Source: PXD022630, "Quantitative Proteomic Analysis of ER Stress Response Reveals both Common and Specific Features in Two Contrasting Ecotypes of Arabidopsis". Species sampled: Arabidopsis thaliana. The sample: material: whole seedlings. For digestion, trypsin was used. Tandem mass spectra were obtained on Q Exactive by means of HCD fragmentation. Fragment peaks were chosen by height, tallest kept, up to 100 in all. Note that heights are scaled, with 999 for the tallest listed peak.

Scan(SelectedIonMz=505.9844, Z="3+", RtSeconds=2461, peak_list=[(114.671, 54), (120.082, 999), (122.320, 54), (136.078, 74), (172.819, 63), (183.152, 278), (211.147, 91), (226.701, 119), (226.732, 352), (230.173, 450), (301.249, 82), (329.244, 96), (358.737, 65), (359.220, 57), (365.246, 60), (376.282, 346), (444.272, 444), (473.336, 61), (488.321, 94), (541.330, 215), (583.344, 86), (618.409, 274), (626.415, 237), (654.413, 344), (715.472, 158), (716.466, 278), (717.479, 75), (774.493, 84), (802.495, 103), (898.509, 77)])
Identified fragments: 376.282 [y1], 618.409 [y3], 715.472 [y4], 488.321 [y6^2+], 329.244 [b1], 444.272 [b2], 541.330 [b3], 654.413 [b4], 301.249 [a1], 626.415 [a4], 183.152 [PL-CO internal], 211.147 [PL internal], 120.082 [imm. F], 230.173 [whole tag]
Candidates, best first: {"[+229.1629]-VDPLFPLEK[+229.1629]": "secure, 99%"}
Molecular formula: C67[13C]8H120N12[15N]2O18
Calculated mass: 1514.9114 Da
Precursor error: +13.1 ppm
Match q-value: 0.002
Measured neutral mass: 1514.931 Da
Order not fixed by the main ion series: L7-E8